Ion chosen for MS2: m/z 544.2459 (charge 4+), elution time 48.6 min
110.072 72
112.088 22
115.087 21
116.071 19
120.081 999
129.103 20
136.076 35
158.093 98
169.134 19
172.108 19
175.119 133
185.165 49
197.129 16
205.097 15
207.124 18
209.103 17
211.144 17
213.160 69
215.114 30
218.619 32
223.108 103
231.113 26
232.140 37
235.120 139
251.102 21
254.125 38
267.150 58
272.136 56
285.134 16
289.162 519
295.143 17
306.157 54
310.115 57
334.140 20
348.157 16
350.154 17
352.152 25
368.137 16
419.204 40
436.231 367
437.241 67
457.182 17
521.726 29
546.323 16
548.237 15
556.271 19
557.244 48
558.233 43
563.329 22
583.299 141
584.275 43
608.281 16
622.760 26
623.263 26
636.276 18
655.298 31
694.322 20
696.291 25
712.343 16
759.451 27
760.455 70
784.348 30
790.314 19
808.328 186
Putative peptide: SYTFHGDPHAMFAEFFGGR, 0.99
Mods: none
Molecular formula: C101H132N26O27S
Species: Homo sapiens
Order not fixed by the main ion series: S1-Y2, F4-H5, G6-D7, P8-H9
Peak assignments:
m/z 175.119: y1
m/z 232.140: y2
m/z 289.162: y3
m/z 436.231: y4
m/z 218.619: y4++
m/z 583.299: y5
m/z 712.343: y6
m/z 608.281: y16+++
m/z 251.102: b2
m/z 352.152: b3
m/z 636.276: b5
m/z 808.328: b7
m/z 521.726: b9++
m/z 348.157: b9+++
m/z 557.244: b10++
m/z 622.760: b11++
m/z 696.291: b12++
m/z 158.093: y1-NH3
m/z 215.114: y2-NH3
m/z 272.136: y3-NH3
m/z 419.204: y4-NH3
m/z 694.322: y6-H2O
m/z 334.140: b3-H2O
m/z 790.314: b7-H2O
m/z 548.237: b10-H2O++
m/z 223.108: a2
m/z 205.097: int. FG
m/z 207.124: int. PH-CO
m/z 209.103: int. HA
m/z 235.120: int. PH
m/z 267.150: int. FF-CO
m/z 285.134: int. FH
m/z 295.143: int. FF
m/z 306.157: int. PHA
m/z 310.115: int. HGD
m/z 350.154: int. AMF
m/z 457.182: int. FHGD
m/z 110.072: immonium H
m/z 112.088: immonium R-NH3
m/z 120.081: immonium F
m/z 136.076: immonium Y
m/z 623.263: b11++ 13C

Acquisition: The sample comes from Homo sapiens. Peptide fragmentation: HCD.